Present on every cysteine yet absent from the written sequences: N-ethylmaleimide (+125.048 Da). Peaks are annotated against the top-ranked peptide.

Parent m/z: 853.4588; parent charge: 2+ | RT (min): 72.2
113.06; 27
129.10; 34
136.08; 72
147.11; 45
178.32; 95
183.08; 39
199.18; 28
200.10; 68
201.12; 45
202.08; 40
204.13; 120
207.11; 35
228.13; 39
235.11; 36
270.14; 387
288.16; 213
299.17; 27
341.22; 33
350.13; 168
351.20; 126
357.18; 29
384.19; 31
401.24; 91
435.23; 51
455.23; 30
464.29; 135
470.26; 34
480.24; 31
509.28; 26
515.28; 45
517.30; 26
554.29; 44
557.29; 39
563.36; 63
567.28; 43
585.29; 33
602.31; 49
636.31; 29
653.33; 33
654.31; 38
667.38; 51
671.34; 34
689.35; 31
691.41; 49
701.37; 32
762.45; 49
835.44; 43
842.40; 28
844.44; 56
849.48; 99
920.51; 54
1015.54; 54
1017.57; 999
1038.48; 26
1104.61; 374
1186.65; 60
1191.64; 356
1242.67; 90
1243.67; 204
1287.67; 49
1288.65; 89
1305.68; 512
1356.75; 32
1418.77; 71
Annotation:
mz,ion
147.11,y1
204.13,y2
351.20,y3
464.29,y4
563.36,y5
691.41,y6
762.45,y7
849.48,y8
920.51,y9
1017.57,y10
1104.61,y11
1191.64,y12
1305.68,y13
1418.77,y14
288.16,b3
401.24,b4
515.28,b5
602.31,b6
689.35,b7
129.10,y1-H2O
1287.67,y13-H2O
1288.65,y13-NH3
701.37,y14-NH3++
270.14,b3-H2O
585.29,b6-NH3
671.34,b7-H2O
200.10,int. AQ
201.12,int. SL
202.08,int. NS
228.13,int. LN
299.17,int. AQV
341.22,int. LLN
455.23,int. PASAQ
554.29,int. PASAQV
Best match: SSLLNSSPASAQVLFGK
How sure: 99%
Mass error: -0.9 ppm
Share of listed intensity explained: 74%
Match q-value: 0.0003
Stretches of unproven order: S1-L3

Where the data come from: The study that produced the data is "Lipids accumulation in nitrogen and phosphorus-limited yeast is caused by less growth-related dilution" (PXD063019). Species listed for the study: Yarrowia lipolytica and Rhodotorula toruloides. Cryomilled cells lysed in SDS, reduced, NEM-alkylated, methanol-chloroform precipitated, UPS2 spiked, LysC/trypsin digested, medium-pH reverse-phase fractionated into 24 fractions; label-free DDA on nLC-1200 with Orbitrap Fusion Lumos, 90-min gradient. Sample details: strain: IFO0880; material: cells; method: label-free data-dependent acquisition, Orbitrap Fusion Lumos. The protease here was trypsin. These are HCD spectra.